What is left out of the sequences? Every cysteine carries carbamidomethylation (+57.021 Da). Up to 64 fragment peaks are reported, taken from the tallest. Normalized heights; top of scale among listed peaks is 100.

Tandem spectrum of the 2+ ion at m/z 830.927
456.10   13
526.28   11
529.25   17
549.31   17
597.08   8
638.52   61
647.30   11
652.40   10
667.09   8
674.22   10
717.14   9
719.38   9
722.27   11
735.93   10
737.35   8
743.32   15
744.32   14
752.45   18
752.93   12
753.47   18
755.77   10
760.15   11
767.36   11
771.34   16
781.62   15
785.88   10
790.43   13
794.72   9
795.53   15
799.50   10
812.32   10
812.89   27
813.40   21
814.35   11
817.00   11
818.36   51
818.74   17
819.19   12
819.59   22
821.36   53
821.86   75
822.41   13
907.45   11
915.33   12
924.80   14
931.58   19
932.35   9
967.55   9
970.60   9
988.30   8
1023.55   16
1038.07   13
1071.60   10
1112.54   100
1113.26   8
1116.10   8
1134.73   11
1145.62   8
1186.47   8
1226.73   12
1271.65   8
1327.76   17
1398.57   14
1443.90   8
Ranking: {"AYVTNPDFDPPLIAK": "99%"}
Mods: none
Molecular formula: C78H117N17O23
Intensity explained: 33%
Backbone bonds with an ion: 7 of 14
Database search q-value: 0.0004
Taxon: Prymnesium parvum
Measured neutral mass: 1659.839 Da
Order taken from the database: Y2-V3, P6-F8, P10-I13, A14-K15
Peak identities: 549.31 -> b5+ | 638.52 -> y6+ | 743.32 -> b7-H2O+ | 753.47 -> y7+ | 795.53 -> y14++ | 821.86 -> parent-H2O++ | 1023.55 -> b9+ | 1112.54 -> y10+ | 1226.73 -> y11+ | 1327.76 -> y12+ | 1443.90 -> b13+

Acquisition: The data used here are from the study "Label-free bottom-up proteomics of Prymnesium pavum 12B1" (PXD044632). Sampled organism(s): Prymnesium parvum. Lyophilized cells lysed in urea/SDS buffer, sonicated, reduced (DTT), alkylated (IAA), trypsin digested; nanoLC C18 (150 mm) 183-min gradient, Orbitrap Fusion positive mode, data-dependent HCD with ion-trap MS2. Experimental condition: strain: 12B1; material: lyophilized cell pellet; extract: tryptic peptides (urea/SDS lysate). The enzyme used for digestion was trypsin. Run on Orbitrap Fusion, fragmented with CID. Fragment masses are of low resolution, good to about 0.5 m/z.